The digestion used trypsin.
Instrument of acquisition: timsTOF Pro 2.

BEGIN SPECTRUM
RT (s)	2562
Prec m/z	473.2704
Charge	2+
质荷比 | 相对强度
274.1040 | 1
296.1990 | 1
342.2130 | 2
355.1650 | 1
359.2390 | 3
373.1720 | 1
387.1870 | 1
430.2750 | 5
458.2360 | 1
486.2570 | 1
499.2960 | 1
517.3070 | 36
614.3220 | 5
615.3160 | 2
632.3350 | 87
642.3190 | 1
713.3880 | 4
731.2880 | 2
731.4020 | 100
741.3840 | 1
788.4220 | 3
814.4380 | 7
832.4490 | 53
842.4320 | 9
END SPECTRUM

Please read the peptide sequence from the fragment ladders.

Precursor neutral mass is 944.526 Da (m/z 473.2704, charge state 2+).

y series, read from the C-terminus, starting from water plus a proton (19.018):
y 359.2390: +340.2212 = a gap, left open
y 430.2750: +71.0360 = A
y 517.3070: +87.0320 = S
y 632.3350: +115.0280 = D
y 731.4020: +99.0670 = V
y 832.4490: +101.0470 = T
From the end of the y ladder to the whole peptide (MH+): 113.08 = L/I

Reading, N- to C-terminus: LTVDSA[gap 340.2212] (unresolved stretches are given as masses). Any L could be I.

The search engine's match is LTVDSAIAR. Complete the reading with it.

340.2212 Da is IAR, whose residues add up to 340.222.
Total: 944.529 Da calculated, 944.526 Da from the precursor.

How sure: 0.99
Ions assigned: {"int DSA": 274.1040, "b3-H2O": 296.1990, "y3-NH3": 342.2130, "y3": 359.2390, "int VDSA": 373.1720, "int DSAI": 387.1870, "y4": 430.2750, "y5-H2O": 499.2960, "y5": 517.3070, "y6-H2O": 614.3220, "y6": 632.3350, "y7-H2O": 713.3880, "y7": 731.4020, "y8-H2O": 814.4380, "y8": 832.4490}